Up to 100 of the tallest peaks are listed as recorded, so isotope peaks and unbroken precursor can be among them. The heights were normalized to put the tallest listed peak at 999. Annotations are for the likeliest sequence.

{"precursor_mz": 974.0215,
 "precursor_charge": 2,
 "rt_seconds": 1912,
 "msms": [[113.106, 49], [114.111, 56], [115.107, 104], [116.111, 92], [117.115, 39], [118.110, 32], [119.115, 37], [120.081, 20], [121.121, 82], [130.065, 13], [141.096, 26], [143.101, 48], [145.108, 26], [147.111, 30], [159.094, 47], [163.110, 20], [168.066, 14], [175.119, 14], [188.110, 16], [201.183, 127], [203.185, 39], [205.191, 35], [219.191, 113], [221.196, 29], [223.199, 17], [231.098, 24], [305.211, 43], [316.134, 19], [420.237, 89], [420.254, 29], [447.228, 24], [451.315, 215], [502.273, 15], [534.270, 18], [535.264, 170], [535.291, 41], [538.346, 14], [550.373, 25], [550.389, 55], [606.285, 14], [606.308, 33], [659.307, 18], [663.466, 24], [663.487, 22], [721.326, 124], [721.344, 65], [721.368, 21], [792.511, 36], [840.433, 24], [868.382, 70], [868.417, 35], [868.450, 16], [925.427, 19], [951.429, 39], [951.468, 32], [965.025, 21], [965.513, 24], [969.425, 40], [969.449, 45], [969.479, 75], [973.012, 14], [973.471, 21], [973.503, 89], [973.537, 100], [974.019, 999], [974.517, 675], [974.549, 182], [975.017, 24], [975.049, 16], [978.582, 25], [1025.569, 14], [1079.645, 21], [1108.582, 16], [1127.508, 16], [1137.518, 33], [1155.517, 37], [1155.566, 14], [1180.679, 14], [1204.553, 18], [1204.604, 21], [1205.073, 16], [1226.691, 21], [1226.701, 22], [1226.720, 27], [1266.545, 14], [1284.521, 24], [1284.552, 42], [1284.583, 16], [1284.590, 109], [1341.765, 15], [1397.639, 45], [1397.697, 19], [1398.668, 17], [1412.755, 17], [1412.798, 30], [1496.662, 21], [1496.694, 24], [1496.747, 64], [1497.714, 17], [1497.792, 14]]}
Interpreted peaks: tag reporter at 113.106 | tag reporter at 114.111 | tag reporter at 115.107 | tag reporter at 116.111 | tag reporter at 117.115 | tag reporter at 118.110 | tag reporter at 119.115 | tag reporter at 121.121 | immonium W at 159.094 | tag ion at 305.211 | b1 at 420.237 | y1 at 451.315 | b2 at 535.264 | y2 at 550.389 | b3 at 606.308 | y3 at 663.466 | b4 at 721.326 | y4 at 792.511 | b5 at 868.382 | b6-H2O at 951.429 | p-H2O^2 at 965.025 | p-NH3^2 at 965.513 | b6 at 969.449 | p^2 at 974.019 | p^2 iso1 at 974.517 | p^2 iso2 at 975.017 | y5 at 978.582 | y6 at 1079.645 | b7-H2O at 1137.518 | b7 at 1155.517 | y7 at 1226.701 | b8-H2O at 1266.545 | b8 at 1284.583 | b9 at 1397.639 | y9 at 1412.755 | b10 at 1496.694
Matches:
1) [iTRAQ8plex]-DDADFTWEIVK[iTRAQ8plex] - confident
Mods: an iTRAQ 8-plex tag on the N-terminus and an iTRAQ 8-plex tag on K11; Chemical formula: C75[13C]14H135N19[15N]2O27; Calculated monoisotopic mass: 1946.0247 Da; Precursor mass error: +1.9 ppm; Explained intensity: 62%; Bond coverage: 10 of 10; Observed mass: 1946.028 Da; Order taken from the database: none

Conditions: organism=Arachis hypogaea. Sample details: run type: fraction series; material: shell; extract: high-pH reversed-phase peptide fraction; itraq channels: mixed treatment conditions. Protease for the digest: trypsin. Instrument of acquisition: TripleTOF 5600.